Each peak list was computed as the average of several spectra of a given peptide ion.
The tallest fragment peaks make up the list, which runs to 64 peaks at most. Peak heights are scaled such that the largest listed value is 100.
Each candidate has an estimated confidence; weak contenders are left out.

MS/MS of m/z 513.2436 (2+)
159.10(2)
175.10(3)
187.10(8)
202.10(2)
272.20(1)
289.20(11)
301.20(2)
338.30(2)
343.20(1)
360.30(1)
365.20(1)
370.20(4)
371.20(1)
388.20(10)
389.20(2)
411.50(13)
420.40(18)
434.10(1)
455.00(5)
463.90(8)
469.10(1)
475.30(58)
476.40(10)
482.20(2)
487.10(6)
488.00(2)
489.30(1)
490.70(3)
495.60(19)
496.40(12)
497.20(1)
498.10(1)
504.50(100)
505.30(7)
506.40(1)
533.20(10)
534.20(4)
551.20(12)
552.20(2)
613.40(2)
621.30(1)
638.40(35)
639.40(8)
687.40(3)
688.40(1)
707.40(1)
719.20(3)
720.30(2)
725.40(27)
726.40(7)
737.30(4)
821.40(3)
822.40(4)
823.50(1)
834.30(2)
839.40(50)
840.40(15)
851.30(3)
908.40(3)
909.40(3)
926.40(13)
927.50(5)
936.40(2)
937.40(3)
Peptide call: VSNSYWNR - very high, 99%
Modifications: none | Elemental formula: C45H64N14O14 | Calculated monoisotopic mass: 1024.4726 Da | Intensity explained: 79% | Bonds covered: 7 of 7 | Protein match: Riboflavin-binding protein (P02752) | Residues the ladder does not order: none
Annotation:
159.10(2) = n/a
175.10(3) = y1
187.10(8) = b2
202.10(2) = n/a
272.20(1) = n/a
289.20(11) = y2
301.20(2) = b3
338.30(2) = n/a
343.20(1) = n/a
360.30(1) = n/a
365.20(1) = n/a
370.20(4) = b4-H2O
371.20(1) = n/a
388.20(10) = b4
389.20(2) = b4 isotope
411.50(13) = n/a
420.40(18) = y6++
434.10(1) = n/a
455.00(5) = n/a
463.90(8) = y7++
469.10(1) = n/a
475.30(58) = y3
476.40(10) = y3 isotope
482.20(2) = n/a
487.10(6) = n/a
488.00(2) = n/a
489.30(1) = n/a
490.70(3) = n/a
495.60(19) = n/a
496.40(12) = n/a
497.20(1) = n/a
498.10(1) = n/a
504.50(100) = parent-H2O++
505.30(7) = n/a
506.40(1) = n/a
533.20(10) = b5-H2O
534.20(4) = n/a
551.20(12) = b5
552.20(2) = b5 isotope
613.40(2) = n/a
621.30(1) = n/a
638.40(35) = y4
639.40(8) = y4 isotope
687.40(3) = n/a
688.40(1) = n/a
707.40(1) = n/a
719.20(3) = n/a
720.30(2) = n/a
725.40(27) = y5
726.40(7) = y5 isotope
737.30(4) = b6
821.40(3) = y6-H2O
822.40(4) = y6-NH3
823.50(1) = y6-NH3 isotope
834.30(2) = n/a
839.40(50) = y6
840.40(15) = y6 isotope
851.30(3) = b7
908.40(3) = y7-H2O
909.40(3) = y7-NH3
926.40(13) = y7
927.50(5) = y7 isotope
936.40(2) = n/a
937.40(3) = n/a

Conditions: Source organism: Gallus gallus. Fragmentation was carried out by CID. Fragment tolerance: 0.5 m/z.